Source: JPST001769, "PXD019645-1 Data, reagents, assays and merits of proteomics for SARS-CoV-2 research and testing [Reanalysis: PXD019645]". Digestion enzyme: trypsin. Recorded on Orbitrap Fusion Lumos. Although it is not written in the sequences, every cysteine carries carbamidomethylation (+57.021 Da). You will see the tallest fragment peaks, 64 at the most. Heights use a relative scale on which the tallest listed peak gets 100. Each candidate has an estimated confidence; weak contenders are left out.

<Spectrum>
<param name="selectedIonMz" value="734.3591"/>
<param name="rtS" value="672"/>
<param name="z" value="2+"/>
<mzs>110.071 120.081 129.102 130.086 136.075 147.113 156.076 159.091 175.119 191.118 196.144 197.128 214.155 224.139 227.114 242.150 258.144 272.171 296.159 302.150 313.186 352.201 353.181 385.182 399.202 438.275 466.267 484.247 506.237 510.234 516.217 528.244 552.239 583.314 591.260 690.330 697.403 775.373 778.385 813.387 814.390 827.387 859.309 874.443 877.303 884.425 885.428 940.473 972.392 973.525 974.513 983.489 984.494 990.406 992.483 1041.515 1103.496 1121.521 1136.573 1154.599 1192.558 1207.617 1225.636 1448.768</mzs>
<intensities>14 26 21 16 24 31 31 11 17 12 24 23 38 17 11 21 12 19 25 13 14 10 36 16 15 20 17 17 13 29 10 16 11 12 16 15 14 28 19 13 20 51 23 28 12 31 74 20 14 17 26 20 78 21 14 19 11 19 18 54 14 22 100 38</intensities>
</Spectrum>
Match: (-17.03)-QPAFTIHVDEAEK, 0.99
Modifications: cyclisation to pyroglutamate on the N-terminus
Molecular formula: C66H98N16O22
Calculated monoisotopic mass: 1466.7042 Da
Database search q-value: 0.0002
Assignments: 147.113: y1, 591.260: y5, 690.330: y6, 827.387: y7, 940.473: y8, 1041.515: y9, 528.244: b5, 778.385: b7, 992.483: b9, 1121.521: b10, 1192.558: b11, 129.102: y1-H2O, 130.086: y1-NH3, 258.144: y2-H2O, 510.234: b5-H2O, 110.071: imm H, 120.081: imm F